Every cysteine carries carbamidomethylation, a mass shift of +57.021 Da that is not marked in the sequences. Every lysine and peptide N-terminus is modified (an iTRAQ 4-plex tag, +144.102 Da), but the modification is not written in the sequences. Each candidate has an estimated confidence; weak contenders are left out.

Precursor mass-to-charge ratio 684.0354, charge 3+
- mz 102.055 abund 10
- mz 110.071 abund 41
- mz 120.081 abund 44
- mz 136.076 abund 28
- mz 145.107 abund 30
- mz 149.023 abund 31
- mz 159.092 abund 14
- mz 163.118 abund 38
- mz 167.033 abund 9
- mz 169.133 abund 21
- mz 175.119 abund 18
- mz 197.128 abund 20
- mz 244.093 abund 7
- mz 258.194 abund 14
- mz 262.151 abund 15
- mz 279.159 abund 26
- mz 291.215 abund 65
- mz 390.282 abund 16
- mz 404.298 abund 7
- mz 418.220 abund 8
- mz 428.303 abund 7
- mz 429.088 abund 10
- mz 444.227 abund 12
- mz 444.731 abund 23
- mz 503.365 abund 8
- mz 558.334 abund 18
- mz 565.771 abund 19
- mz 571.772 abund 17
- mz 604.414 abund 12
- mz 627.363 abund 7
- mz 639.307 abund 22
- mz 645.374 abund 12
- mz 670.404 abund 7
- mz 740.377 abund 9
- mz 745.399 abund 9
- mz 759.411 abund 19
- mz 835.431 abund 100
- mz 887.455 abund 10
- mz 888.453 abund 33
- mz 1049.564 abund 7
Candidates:
1. LATQSNEITIPVTFESR - 0.99
PTMs: only the fixed ones
Chemical formula: C87[13C]3H148N23[15N]O30
Calculated mass: 2049.0864 Da
Precursor error: -1.0 ppm
Backbone bonds with an ion: 10 of 16
Stretches of unproven order: A2-Q4, T9-I10, P11-V12, T13-E15
Annotation:
m/z 835.431: y7
m/z 120.081: immonium F
m/z 888.453: b7
m/z 639.307: y5
m/z 759.411: b6
m/z 558.334: b4
m/z 175.119: y1
m/z 262.151: y2
m/z 258.194: b1
m/z 645.374: b5
m/z 102.055: immonium E
m/z 418.220: y7++
m/z 627.363: b5-H2O
m/z 1049.564: y9

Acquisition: Taxonomy: Homo sapiens. Conditions of this sample: strain: HCT116; material: cells; health: colorectal cancer; itraq mix: metastatic clone (116, 117) vs non-metastatic parent clone (114, 115). Protease used: trypsin. The mass spectrometer used for acquisition was LTQ Orbitrap Velos.